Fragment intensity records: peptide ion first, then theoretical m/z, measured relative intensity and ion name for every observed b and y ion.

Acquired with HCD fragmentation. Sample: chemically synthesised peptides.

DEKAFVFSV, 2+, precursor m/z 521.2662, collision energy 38
1) 118.086 / 556 [y1]
2) 205.118 / 999 [y2]
3) 245.077 / 80 [b2]
4) 352.187 / 32 [y3]
5) 373.172 / 94 [b3]
6) 444.209 / 240 [b4]
7) 591.277 / 322 [b5]
8) 690.346 / 276 [b6]
9) 797.456 / 12 [y7]
10) 837.414 / 40 [b7]

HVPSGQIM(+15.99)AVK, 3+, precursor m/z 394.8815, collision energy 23
1) 147.113 / 338 [y1]
2) 232.631 / 75 [y4^2]
3) 237.135 / 852 [b2]
4) 246.181 / 180 [y2]
5) 289.173 / 156 [y5^2]
6) 303.653 / 132 [b6^2]
7) 317.218 / 270 [y3]
8) 360.195 / 74 [b7^2]
9) 421.219 / 323 [b4]
10) 433.713 / 121 [b8^2]
11) 464.254 / 999 [y4]
12) 469.232 / 85 [b9^2]
13) 478.241 / 475 [b5]
14) 577.338 / 945 [y5]
15) 606.299 / 816 [b6]
16) 705.396 / 79 [y6]
17) 719.383 / 76 [b7]
18) 762.418 / 95 [y7]

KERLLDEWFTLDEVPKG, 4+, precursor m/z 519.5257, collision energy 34
1) 204.134 / 142 [y2]
2) 301.187 / 999 [y3]
3) 322.666 / 19 [y6^2]
4) 357.526 / 10 [b8^3]
5) 378.224 / 42 [b6^2]
6) 379.208 / 24 [y7^2]
7) 400.255 / 140 [y4]
8) 440.231 / 53 [b10^3]
9) 442.745 / 103 [b7^2]
10) 529.298 / 132 [y5]
11) 535.785 / 265 [b8^2]
12) 609.319 / 246 [b9^2]
13) 640.414 / 22 [b5]
14) 644.325 / 330 [y6]
15) 659.843 / 144 [b10^2]
16) 716.385 / 23 [b11^2]
17) 755.441 / 42 [b6]
18) 757.409 / 96 [y7]
19) 773.899 / 41 [b12^2]
20) 858.457 / 38 [y8]
21) 884.484 / 72 [b7]
22) 1070.563 / 44 [b8]

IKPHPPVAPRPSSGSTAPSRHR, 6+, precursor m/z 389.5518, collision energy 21
1) 175.119 / 67 [y1]
2) 218.126 / 84 [y5^3]
3) 242.186 / 28 [b2]
4) 278.159 / 28 [y4^2]
5) 326.686 / 999 [y5^2]
6) 362.204 / 200 [y6^2]
7) 385.240 / 21 [b7^2]
8) 412.728 / 166 [y7^2]
9) 420.758 / 23 [b8^2]
10) 426.587 / 27 [b12^3]
11) 455.598 / 39 [b13^3]
12) 456.244 / 131 [y8^2]
13) 474.605 / 113 [b14^3]
14) 476.298 / 66 [b4]
15) 484.755 / 21 [y9^2]
16) 503.616 / 63 [b15^3]
17) 711.404 / 38 [b14^2]
18) 754.920 / 49 [b15^2]

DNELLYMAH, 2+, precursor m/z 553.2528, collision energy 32
1) 156.077 / 999 [y1]
2) 227.114 / 99 [y2]
3) 230.077 / 113 [b2]
4) 358.154 / 61 [y3]
5) 359.120 / 108 [b3]
6) 472.204 / 30 [b4]
7) 521.218 / 115 [y4]
8) 634.302 / 133 [y5]
9) 747.386 / 66 [y6]
10) 876.428 / 40 [y7]

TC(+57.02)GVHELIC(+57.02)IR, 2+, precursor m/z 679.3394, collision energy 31
1) 175.119 / 303 [y1]
2) 262.086 / 259 [b2]
3) 288.203 / 56 [y2]
4) 319.107 / 412 [b3]
5) 418.175 / 116 [b4]
6) 448.234 / 223 [y3]
7) 470.755 / 742 [y7^2]
8) 520.289 / 75 [y8^2]
9) 548.800 / 386 [y9^2]
10) 555.234 / 195 [b5]
11) 561.318 / 175 [y4]
12) 628.816 / 305 [y10^2]
13) 674.402 / 485 [y5]
14) 684.277 / 147 [b6]
15) 797.361 / 362 [b7]
16) 803.444 / 688 [y6]
17) 910.445 / 113 [b8]
18) 940.503 / 999 [y7]
19) 1039.572 / 80 [y8]
20) 1070.476 / 56 [b9]
21) 1096.593 / 380 [y9]

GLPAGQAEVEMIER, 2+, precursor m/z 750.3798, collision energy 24
1) 171.113 / 12 [b2]
2) 175.119 / 9 [y1]
3) 268.166 / 22 [b3]
4) 304.162 / 13 [y2]
5) 339.203 / 13 [b4]
6) 396.224 / 13 [b5]
7) 417.246 / 10 [y3]
8) 524.283 / 17 [b6]
9) 548.286 / 16 [y4]
10) 552.771 / 1 [y9^2]
11) 581.282 / 2 [y10^2]
12) 595.320 / 13 [b7]
13) 616.801 / 5 [y11^2]
14) 665.327 / 999 [y12^2]
15) 677.329 / 30 [y5]
16) 721.869 / 6 [y13^2]
17) 724.362 / 5 [b8]
18) 776.397 / 29 [y6]
19) 823.431 / 6 [b9]
20) 905.440 / 46 [y7]
21) 952.473 / 4 [b10]
22) 976.477 / 72 [y8]
23) 1083.514 / 3 [b11]
24) 1104.535 / 23 [y9]
25) 1161.557 / 78 [y10]
26) 1196.598 / 2 [b12]
27) 1232.594 / 30 [y11]
28) 1329.647 / 29 [y12]

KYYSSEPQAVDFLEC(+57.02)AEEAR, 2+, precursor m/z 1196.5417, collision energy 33
1) 175.119 / 386 [y1]
2) 246.156 / 408 [y2]
3) 292.166 / 208 [b2]
4) 375.199 / 275 [y3]
5) 455.229 / 391 [b3]
6) 504.241 / 149 [y4]
7) 542.261 / 180 [b4]
8) 575.278 / 183 [y5]
9) 629.293 / 165 [b5]
10) 735.309 / 449 [y6]
11) 758.336 / 999 [b6]
12) 817.878 / 261 [y14^2]
13) 855.388 / 48 [b7]
14) 864.352 / 373 [y7]
15) 977.436 / 245 [y8]
16) 983.447 / 109 [b8]
17) 1050.963 / 31 [y18^2]
18) 1054.484 / 106 [b9]
19) 1124.504 / 621 [y9]
20) 1153.552 / 116 [b10]
21) 1239.531 / 515 [y10]
22) 1268.579 / 64 [b11]
23) 1338.599 / 253 [y11]
24) 1409.637 / 174 [y12]
25) 1537.695 / 29 [y13]
26) 1634.748 / 236 [y14]